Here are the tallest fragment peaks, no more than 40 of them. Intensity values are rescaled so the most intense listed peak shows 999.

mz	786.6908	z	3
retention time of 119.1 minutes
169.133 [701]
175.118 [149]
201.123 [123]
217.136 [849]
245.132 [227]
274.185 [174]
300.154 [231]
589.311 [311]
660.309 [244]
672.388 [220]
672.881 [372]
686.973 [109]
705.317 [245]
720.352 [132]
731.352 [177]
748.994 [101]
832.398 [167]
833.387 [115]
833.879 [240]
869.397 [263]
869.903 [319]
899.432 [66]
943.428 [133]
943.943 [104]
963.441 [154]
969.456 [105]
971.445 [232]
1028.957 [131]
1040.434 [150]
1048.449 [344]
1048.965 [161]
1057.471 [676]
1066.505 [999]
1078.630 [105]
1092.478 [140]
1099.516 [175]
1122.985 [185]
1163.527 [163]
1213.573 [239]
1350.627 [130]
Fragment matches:
| m/z | ion |
|---|---|
| 175.118 | y1 +R |
| 274.185 | y2 +V |
| 660.309 | y5 +PC(cam)E |
| 731.352 | y6 +A |
| 832.398 | y7 +T |
| 969.456 | y8 +H |
| 1066.505 | y9 +P |
| 1213.573 | y10 +F |
| 1350.627 | y11 +H |
| 833.879 | y14++ +GC(cam)V |
| 869.397 | y15++ +A |
| 971.445 | y17++ +GF |
| 1028.957 | y18++ +N(deam) |
| 1057.471 | y19++ +G |
| 705.317 | y19+++ |
| 1122.985 | y20++ +M |
| 748.994 | y20+++ |
| 245.132 | b2 +IM |
| 1092.478 | b20++ |
| 1048.449 | y19-H2O++ |
| 1048.965 | y19-NH3++ |
| 217.136 | a2 |
| 869.903 | y15++ 13C |
Sequence: IMGN(deam)GFAGC(cam)VHFPHTAPC(cam)EVR
Probability correct: 0.99
Monoisotopic mass: 2357.0504 Da
Bonds covered: 15 of 20
From protein: Mediator of RNA polymerase II transcription subunit 25 (MED25, Q71SY5)
Residues: 489-509
Precursor neutral mass: 2357.051 Da

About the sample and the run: The sample comes from Homo sapiens. The sample: strain: K562; treatment: none (nuclear proteome); extract: nuclear extract, FASP digest; method: label-free, SAX fractionation; fraction: SAX pH 6. The enzyme used for digestion was trypsin. Method used for fragmentation: HCD.